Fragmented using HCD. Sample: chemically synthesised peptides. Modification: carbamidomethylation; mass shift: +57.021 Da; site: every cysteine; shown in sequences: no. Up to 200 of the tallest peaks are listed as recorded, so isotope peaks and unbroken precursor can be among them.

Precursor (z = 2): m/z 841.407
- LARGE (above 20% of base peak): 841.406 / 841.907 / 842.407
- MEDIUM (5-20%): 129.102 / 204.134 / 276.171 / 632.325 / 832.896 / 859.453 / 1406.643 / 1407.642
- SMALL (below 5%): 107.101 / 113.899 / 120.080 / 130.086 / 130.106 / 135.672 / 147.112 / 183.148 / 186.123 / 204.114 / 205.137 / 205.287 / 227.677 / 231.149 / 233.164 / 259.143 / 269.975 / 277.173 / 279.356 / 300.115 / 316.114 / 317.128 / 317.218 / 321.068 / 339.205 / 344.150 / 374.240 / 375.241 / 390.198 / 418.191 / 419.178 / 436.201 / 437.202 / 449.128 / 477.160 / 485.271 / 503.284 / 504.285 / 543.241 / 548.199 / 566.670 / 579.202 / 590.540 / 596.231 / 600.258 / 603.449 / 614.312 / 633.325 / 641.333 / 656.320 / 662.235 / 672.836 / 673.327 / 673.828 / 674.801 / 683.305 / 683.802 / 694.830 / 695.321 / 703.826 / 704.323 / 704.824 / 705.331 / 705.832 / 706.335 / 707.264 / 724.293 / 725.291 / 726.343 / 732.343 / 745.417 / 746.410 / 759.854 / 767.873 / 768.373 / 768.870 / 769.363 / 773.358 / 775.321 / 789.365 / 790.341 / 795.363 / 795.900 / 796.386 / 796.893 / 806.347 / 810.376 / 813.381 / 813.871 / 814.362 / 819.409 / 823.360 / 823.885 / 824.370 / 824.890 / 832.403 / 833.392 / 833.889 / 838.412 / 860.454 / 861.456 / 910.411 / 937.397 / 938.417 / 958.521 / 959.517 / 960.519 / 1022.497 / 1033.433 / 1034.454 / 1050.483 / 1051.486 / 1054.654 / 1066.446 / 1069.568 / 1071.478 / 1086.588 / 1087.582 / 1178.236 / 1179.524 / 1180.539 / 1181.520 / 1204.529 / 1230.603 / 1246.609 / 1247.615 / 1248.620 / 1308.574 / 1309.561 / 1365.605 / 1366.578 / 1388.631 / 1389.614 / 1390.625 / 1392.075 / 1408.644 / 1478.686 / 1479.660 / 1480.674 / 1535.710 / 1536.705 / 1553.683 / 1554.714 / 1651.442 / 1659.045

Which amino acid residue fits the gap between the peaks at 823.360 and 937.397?
The gap amounts to 114.037; the matching residue is asparagine (N) at residue mass 114.043.

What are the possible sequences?
FKCCQVNIEEGLGK - very high, 99%

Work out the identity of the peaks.
y1 = 147.112 | y2 = 204.134 | y3 = 317.218 | y4 = 374.240 | y5 = 503.284 | y6 = 632.325 | y7 = 745.417 | y8 = 859.453 | y9 = 958.521 | y10 = 1086.588 | y11 = 1246.609 | y12 = 1406.643 | y12²⁺ = 703.826 | y13²⁺ = 767.873 | b2 = 276.171 | b3 = 436.201 | b4 = 596.231 | b5 = 724.293 | b6 = 823.360 | b7 = 937.397 | b8 = 1050.483 | b9 = 1179.524 | b10 = 1308.574 | b11 = 1365.605 | b11²⁺ = 683.305 | b12 = 1478.686 | b13 = 1535.710 | y1-H2O = 129.102 | y1-NH3 = 130.086 | y2-H2O = 186.123 | y5-H2O = 485.271 | y6-H2O = 614.312 | y12-H2O = 1388.631 | y12-NH3 = 1389.614 | b2-NH3 = 259.143 | b3-H2O = 418.191 | b3-NH3 = 419.178 | b4-NH3 = 579.202 | b5-NH3 = 707.264 | a6 = 795.363 | a8 = 1022.497 | parent-H2O²⁺ = 832.403 | parent-NH3²⁺ = 832.896 | parent²⁺ = 841.406 | int(EEG) = 316.114 | int(CC) = 321.068 | int(CCQ) = 449.128 | int(CCQV) = 548.199 | immonium F = 120.080 | y1-H2O M+1 = 130.106 | y2 M+1 = 205.137 | b2 M+1 = 277.173 | y4 M+1 = 375.241 | b3 M+1 = 437.202 | y5 M+1 = 504.285 | y6 M+1 = 633.325 | b11²⁺ M+1 = 683.802 | y12²⁺ M+1 = 704.323 | y12²⁺ M+2 = 704.824 | b5 M+1 = 725.291 | y13²⁺ M+1 = 768.373 | y13²⁺ M+2 = 768.870 | b6 M+1 = 824.370 | parent-NH3²⁺ M+1 = 833.392 | parent-NH3²⁺ M+2 = 833.889 | parent²⁺ M+1 = 841.907 | parent²⁺ M+2 = 842.407 | y8 M+1 = 860.454 | y8 M+2 = 861.456 | y9 M+1 = 959.517 | y9 M+2 = 960.519 | b8 M+1 = 1051.486 | y11 M+1 = 1247.615 | y11 M+2 = 1248.620 | y12-NH3 M+1 = 1390.625 | y12 M+1 = 1407.642 | y12 M+2 = 1408.644 | b13 M+1 = 1536.705

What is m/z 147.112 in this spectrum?
The peak at m/z 147.112 belongs to y1, i.e. the last residue (K), charge 1+.